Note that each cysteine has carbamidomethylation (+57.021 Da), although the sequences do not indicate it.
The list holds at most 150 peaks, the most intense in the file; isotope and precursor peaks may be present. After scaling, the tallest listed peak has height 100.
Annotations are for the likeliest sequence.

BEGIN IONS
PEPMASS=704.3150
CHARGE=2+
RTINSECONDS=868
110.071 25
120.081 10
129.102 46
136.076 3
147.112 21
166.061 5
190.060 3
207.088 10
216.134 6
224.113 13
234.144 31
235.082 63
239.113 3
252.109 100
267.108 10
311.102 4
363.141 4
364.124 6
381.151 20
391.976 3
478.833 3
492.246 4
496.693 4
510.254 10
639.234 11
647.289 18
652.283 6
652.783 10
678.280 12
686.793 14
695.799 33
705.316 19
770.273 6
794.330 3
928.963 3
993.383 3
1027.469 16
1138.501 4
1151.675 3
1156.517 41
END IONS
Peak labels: 110.07 imm. H; 120.08 imm. F; 129.10 y1-H2O; 147.11 y1; 216.13 y2-H2O; 224.11 a2; 234.14 y2; 235.08 b2-NH3; 239.11 internal-HE-CO; 252.11 b2; 267.11 internal-HE; 363.14 b3-H2O; 364.12 b3-NH3; 381.15 b3; 492.25 y4-H2O; 510.25 y4; 639.23 b5; 647.29 y10++; 695.80 p-NH3++; 770.27 b6; 1027.47 y8; 1138.50 y9-H2O; 1156.52 y9
Interpretation: NHEEEMKEFSK (99%)
Formula: C59H90N16O22S
Calculated mass: 1406.6136 Da
Mass error: +1.3 ppm
Source protein: IF rod domain-containing protein (KRT13, A0A3Q1LJB2)
Position in protein: 238-248
Precursor neutral mass: 1406.615 Da
Stretches of unproven order: E8-F9

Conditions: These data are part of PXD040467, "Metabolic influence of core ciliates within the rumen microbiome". Taxon: Bos taurus. Recorded for this sample: material: rumen fluid; extract: SDS lysate, in-gel tryptic digest. The proteins were cleaved with trypsin. Acquisition was done on Q Exactive HF.